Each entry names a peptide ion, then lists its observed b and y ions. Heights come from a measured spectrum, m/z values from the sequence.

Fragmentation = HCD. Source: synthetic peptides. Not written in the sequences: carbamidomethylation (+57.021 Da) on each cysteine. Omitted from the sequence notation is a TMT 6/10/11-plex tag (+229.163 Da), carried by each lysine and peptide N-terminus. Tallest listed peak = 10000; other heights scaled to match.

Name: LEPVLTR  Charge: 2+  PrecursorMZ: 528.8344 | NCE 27
175.119:10000 <y1>
276.167:900 <y2>
343.254:3401 <b1>
389.251:100 <y3>
472.297:7300 <b2>
569.350:500 <b3>
585.372:5601 <y5>
668.418:2400 <b4>
714.414:1300 <y6>
781.502:2300 <b5>
882.550:1700 <b6>

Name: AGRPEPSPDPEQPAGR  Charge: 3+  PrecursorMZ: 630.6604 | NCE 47
175.119:2500 <y1>
232.140:600 <y2>
257.669:900 <b3^2+>
301.207:1000 <b1>
303.178:300 <y3>
306.195:200 <b4^2+>
358.229:700 <b2>
370.716:1700 <b5^2+>
377.696:200 <y7^2+>
400.230:2900 <y4>
419.243:300 <b6^2+>
462.759:900 <b7^2+>
514.330:400 <b3>
528.289:2100 <y5>
568.799:6699 <b9^2+>
617.325:300 <b10^2+>
640.299:300 <y12^2+>
657.331:600 <y6>
681.846:700 <b11^2+>
740.425:400 <b5>
745.875:200 <b12^2+>
754.384:10000 <y7>
869.411:200 <y8>
924.510:100 <b7>
966.464:300 <y9>
1053.496:100 <y10>
1136.590:600 <b9>
1150.549:400 <y11>
1376.644:100 <y13>

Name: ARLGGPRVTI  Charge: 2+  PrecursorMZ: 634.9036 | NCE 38
132.102:500 <y1>
233.150:2100 <y2>
301.207:1100 <b1>
342.721:300 <b5^2+>
391.248:300 <b6^2+>
457.308:2200 <b2>
469.298:10000 <b7^2+>
484.804:800 <y9^2+>
488.319:500 <y4>
518.833:1700 <b8^2+>
569.356:4399 <b9^2+>
585.372:700 <y5>
627.414:800 <b4>
642.393:500 <y6>
684.435:500 <b5>
699.415:2000 <y7>
781.488:400 <b6>
812.499:2600 <y8>
968.600:300 <y9>

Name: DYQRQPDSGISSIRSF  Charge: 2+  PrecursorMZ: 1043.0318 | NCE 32
345.197:500 <b1>
792.420:500 <b4>
870.937:10000 <y15^2+>
916.976:1000 <b14^2+>
920.479:500 <b5>
953.505:6499 <y9>
960.492:500 <b15^2+>
1132.558:4500 <b7>
1165.585:1000 <y11>
1293.643:500 <y12>

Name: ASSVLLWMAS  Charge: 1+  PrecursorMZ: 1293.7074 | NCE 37
301.207:1200 <b1>
388.239:1200 <b2>
475.271:4900 <b3>
574.340:8301 <b4>
687.424:10000 <b5>
800.508:5098 <b6>
986.587:900 <b7>
1117.628:200 <b8>

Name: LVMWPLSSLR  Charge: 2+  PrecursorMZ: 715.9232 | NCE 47
175.119:7202 <y1>
288.203:1400 <y2>
343.254:10000 <b1>
375.235:700 <y3>
442.323:8398 <b2>
462.267:1000 <y4>
573.363:7998 <b3>
575.351:300 <y5>
672.404:2000 <y6>
759.443:2500 <b4>
856.495:100 <b5>
858.483:600 <y7>
989.524:700 <y8>
1088.592:600 <y9>

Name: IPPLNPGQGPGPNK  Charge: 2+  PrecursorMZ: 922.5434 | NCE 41
343.254:10000 <b1>
376.276:5098 <y1>
440.307:1400 <b2>
490.319:700 <y2>
492.277:100 <y8^2+>
537.360:100 <b3>
540.804:1300 <y9^2+>
587.371:5601 <y3>
597.825:100 <y10^2+>
644.393:3101 <y4>
650.444:400 <b4>
741.446:8398 <y5>
751.420:1300 <y13^2+>
764.487:800 <b5>
798.467:7998 <y6>
926.526:900 <y7>
983.547:1500 <y8>
1080.600:5200 <y9>
1194.643:500 <y10>
1307.727:200 <y11>
1404.780:200 <y12>
1501.832:400 <y13>